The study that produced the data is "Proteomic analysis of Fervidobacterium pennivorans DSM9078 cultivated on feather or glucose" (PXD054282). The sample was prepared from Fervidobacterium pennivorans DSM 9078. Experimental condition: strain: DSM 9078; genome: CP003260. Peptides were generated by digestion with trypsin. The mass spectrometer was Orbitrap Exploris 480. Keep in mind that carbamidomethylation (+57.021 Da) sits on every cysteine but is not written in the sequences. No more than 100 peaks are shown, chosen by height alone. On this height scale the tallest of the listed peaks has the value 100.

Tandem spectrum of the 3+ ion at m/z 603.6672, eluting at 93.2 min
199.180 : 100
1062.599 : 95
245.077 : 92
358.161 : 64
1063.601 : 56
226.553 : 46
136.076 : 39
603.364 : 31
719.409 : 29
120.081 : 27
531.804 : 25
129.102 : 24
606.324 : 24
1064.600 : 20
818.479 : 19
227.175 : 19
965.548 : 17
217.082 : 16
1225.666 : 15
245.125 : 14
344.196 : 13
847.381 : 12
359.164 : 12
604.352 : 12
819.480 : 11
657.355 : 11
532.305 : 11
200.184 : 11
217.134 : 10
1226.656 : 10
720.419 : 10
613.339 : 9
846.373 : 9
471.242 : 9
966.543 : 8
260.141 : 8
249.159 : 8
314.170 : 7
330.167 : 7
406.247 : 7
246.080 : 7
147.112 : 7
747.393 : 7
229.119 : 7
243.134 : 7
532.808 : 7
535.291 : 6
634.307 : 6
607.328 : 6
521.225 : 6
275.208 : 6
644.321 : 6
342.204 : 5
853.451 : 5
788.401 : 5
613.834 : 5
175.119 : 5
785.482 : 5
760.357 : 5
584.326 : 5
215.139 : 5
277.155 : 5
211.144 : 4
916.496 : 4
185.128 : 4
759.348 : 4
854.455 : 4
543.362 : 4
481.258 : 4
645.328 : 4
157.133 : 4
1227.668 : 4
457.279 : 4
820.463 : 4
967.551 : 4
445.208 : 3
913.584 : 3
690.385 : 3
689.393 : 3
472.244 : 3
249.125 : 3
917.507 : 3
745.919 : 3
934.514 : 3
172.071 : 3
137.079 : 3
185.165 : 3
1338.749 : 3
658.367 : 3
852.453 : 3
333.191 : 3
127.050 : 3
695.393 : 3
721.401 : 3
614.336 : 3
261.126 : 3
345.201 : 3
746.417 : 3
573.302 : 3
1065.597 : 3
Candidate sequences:
#1 LIDELYPFVIAEMKK | 99%
Chemical formula: C86H137N17O23S; Theoretical neutral mass: 1807.9794 Da; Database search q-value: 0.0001; From protein: Family 4 glycosyl hydrolase, alpha-galactosidase/6-phospho-beta-glucosidase (Ferpe_1714, H9UE27); Residues: 454-468; Neutral mass: 1807.980 Da
Ion assignments:
  120.081 imm F
  129.102 y1-H2O
  136.076 imm Y
  137.079 imm Y iso1
  147.112 y1
  157.133 IA-CO internal
  185.128 IA internal
  199.180 a2
  200.184 a2 iso1
  215.139 EL-CO internal
  217.082 DE-CO internal
  227.175 b2
  229.119 ID internal
  243.134 EL internal
  245.077 DE internal
  246.080 DE internal iso1
  249.159 LY-CO internal
  260.141 MK internal
  261.126 YP internal
  275.208 y2
  277.155 LY internal
  314.170 IAE internal
  342.204 b3
  344.196 PFV internal
  345.201 PFV internal iso1
  358.161 IDE internal
  359.164 IDE internal iso1
  406.247 y3
  445.208 IAEM internal
  457.279 PFVI internal
  471.242 b4
  472.244 b4 iso1
  521.225 DELY internal
  531.804 y9 2+
  532.305 y9 2+ iso1
  532.808 y9 2+ iso2
  535.291 y4
  584.326 b5
  606.324 y5
  607.328 y5 iso1
  613.339 y10 2+
  719.409 y6
  720.419 y6 iso1
  747.393 b6
  818.479 y7
  819.480 y7 iso1
  965.548 y8
  966.543 y8 iso1
  967.551 y8 iso2
  1062.599 y9
  1063.601 y9 iso1
  1064.600 y9 iso2
  1065.597 y9 iso3
  1225.666 y10
  1338.749 y11